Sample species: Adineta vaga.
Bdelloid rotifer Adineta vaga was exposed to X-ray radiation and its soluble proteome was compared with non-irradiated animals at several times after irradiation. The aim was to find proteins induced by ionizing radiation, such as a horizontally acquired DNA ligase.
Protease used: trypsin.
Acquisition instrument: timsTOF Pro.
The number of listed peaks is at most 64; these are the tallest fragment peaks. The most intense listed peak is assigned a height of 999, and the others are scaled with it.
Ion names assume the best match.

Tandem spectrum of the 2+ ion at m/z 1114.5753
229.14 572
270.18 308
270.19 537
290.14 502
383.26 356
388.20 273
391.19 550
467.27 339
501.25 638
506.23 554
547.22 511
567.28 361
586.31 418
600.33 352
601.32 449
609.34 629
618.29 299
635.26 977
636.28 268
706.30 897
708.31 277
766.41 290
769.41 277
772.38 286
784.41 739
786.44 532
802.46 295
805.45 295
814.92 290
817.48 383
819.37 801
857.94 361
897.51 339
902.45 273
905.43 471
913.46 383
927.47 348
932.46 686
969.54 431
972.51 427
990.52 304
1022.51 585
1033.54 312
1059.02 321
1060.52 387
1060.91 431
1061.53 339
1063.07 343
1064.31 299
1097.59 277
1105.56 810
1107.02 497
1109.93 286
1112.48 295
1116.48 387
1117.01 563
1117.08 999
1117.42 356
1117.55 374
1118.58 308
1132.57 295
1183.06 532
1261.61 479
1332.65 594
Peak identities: -
Top candidate: no reliable match
Neutral mass: 2227.136 Da